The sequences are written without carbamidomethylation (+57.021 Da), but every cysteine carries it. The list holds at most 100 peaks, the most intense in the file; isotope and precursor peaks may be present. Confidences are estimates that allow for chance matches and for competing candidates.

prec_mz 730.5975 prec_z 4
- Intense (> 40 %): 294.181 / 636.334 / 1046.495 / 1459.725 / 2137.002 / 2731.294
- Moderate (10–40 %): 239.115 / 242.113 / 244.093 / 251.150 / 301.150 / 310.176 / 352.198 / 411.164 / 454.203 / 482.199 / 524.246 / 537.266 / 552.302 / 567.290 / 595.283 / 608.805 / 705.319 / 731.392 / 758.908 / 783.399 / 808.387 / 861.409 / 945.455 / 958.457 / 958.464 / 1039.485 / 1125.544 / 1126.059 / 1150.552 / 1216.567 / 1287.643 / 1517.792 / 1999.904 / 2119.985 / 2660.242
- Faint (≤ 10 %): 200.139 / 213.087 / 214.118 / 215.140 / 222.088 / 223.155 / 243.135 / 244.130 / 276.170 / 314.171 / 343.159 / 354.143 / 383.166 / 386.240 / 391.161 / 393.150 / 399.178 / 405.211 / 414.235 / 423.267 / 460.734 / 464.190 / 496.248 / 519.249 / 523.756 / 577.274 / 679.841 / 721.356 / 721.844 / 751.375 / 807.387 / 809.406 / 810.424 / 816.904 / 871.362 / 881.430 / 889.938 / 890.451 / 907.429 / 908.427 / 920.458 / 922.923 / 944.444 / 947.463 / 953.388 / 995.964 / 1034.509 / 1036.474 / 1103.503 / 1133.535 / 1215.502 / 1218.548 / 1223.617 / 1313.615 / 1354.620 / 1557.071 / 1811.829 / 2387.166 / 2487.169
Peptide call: STAGDTHLGGEDFDNRLVNHFVNEFK [confident]
PTMs: none
Formula: C127H187N37O43
Calculated monoisotopic mass: 2918.3583 Da
Explained intensity: 43%
From protein: Hsp70-like protein (BJF96_g302, A0A2J8E5I6)
Position in protein: 222-247
Species: Verticillium dahliae
Precursor neutral mass: 2918.361 Da
Residues whose order the peaks leave open: S1-T2, G4-T6, L8-E11, F13-D14, N15-L17, N23-E24, F25-K26
What each peak is: 294.18 = y2, 537.27 = y4, 636.33 = y5, 783.40 = y6, 920.46 = y7, 460.73 = y7++, 1034.51 = y8, 567.29 = y9++, 758.91 = y12++, 889.94 = y14++, 947.46 = y15++, 1125.54 = y19++, 2387.17 = y20, 2660.24 = y23, 2731.29 = y24, 1999.90 = b19, 2137.00 = b20, 1313.62 = b24++, 276.17 = y2-H2O, 405.21 = y3-H2O, 519.25 = y4-H2O, 881.43 = y14-NH3++, 242.11 = b3-H2O, 2119.99 = b20-NH3, 1133.54 = b21-H2O++, 244.09 = int AGD, 343.16 = int VNE, 352.20 = int THL, 354.14 = int DTH, 391.16 = int NEF, 399.18 = int NHF, 411.16 = int GDTH

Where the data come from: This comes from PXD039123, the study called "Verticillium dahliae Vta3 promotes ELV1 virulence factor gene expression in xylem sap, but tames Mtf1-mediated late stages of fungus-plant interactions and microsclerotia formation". The biological source of the sample is Verticillium dahliae JR2. Sample details: strain: JR2; material: mycelium; medium: potato dextrose medium; time: 5 days growth; extract: GFP-Trap pull-down eluate. The proteins had been digested by trypsin. MS instrument: Q Exactive HF. Fragment peaks have been charge-reduced to 1+ wherever their charge could be determined.